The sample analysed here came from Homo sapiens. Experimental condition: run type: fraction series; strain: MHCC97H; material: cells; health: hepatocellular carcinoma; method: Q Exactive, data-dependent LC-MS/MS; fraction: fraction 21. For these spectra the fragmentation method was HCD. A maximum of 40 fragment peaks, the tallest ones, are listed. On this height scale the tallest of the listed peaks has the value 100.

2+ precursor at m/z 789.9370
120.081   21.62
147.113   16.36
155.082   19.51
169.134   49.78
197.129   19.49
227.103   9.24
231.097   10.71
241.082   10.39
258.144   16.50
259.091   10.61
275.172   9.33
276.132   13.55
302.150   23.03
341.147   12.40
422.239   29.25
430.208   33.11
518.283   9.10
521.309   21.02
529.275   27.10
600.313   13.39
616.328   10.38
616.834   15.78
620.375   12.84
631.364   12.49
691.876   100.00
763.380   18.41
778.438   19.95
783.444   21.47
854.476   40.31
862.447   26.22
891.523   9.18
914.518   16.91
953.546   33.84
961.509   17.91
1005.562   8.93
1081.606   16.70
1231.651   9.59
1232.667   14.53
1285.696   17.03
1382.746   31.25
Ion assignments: 147.113 -> y1, 275.172 -> y2, 422.239 -> y3, 521.309 -> y4, 620.375 -> y5, 783.444 -> y6, 854.476 -> y7, 953.546 -> y8, 1081.606 -> y9, 1285.696 -> y11, 1382.746 -> y12, 691.876 -> y12^2+, 197.129 -> b2, 258.144 -> y2-NH3, 169.134 -> a2, 155.082 -> PG internal, 276.132 -> FQ internal, 302.150 -> PGF internal, 430.208 -> PGFQ internal, 529.275 -> PGFQV internal, 600.313 -> PGFQVA internal, 120.081 -> imm F
Interpretation: PVPGFQVAYVVFQK
Estimated confidence: 0.99
Modifications: none | Elemental formula: C78H115N17O18 | Error: -0.7 ppm | Share of listed intensity explained: 71% | Bonds covered: 11 of 13 | From protein: Ribosomal RNA-processing protein 7 homolog A (RRP7A, Q9Y3A4) | Position in protein: 112-125 | Species: Homo sapiens | Residues the ladder does not order: P1-V2, G4-F5